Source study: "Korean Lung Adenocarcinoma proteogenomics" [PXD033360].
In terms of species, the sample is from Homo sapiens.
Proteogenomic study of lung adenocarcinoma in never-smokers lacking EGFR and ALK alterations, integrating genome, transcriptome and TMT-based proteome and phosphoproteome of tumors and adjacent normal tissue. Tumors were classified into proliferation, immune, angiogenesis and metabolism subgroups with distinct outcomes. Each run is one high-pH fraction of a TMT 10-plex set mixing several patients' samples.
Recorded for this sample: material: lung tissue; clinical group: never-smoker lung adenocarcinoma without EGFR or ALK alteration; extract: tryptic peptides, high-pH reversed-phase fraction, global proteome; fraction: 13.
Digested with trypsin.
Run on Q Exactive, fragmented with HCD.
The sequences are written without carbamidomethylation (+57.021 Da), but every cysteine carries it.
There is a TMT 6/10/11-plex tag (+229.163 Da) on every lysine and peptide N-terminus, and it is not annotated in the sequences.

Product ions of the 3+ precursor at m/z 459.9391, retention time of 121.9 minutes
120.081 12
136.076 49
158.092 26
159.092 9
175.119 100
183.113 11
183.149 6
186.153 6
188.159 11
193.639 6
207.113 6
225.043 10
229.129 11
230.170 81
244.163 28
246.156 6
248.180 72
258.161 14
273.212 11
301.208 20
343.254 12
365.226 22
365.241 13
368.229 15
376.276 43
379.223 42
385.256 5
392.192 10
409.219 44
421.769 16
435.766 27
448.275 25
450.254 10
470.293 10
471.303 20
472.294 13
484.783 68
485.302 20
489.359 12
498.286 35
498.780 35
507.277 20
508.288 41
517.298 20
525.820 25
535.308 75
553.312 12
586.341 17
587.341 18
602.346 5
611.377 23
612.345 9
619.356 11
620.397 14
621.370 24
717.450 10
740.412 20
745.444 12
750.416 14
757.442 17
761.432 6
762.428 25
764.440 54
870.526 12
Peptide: RELELVYAR (99%)
Molecular formula: C59[13C]4H105N16[15N]O17
Precursor error: -1.8 ppm
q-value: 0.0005
Source protein: Major vault protein (MVP, Q14764)
Protein's organism: Homo sapiens
Order taken from the database: none
Ion assignments:
mz,ion
136.076,imm. Y
158.092,y1-17
175.119,y1
193.639,b1^2
229.129,y2-17
230.170,cleaved tag
246.156,y2
258.161,b2^2
379.223,b4^2
392.192,y3-17
409.219,y3
435.766,b5^2
485.302,b6^2
498.286,b2-17
508.288,y4
602.346,b8^2
611.377,b3-17
621.370,y5
740.412,b4-17
750.416,y6
757.442,b4
870.526,b5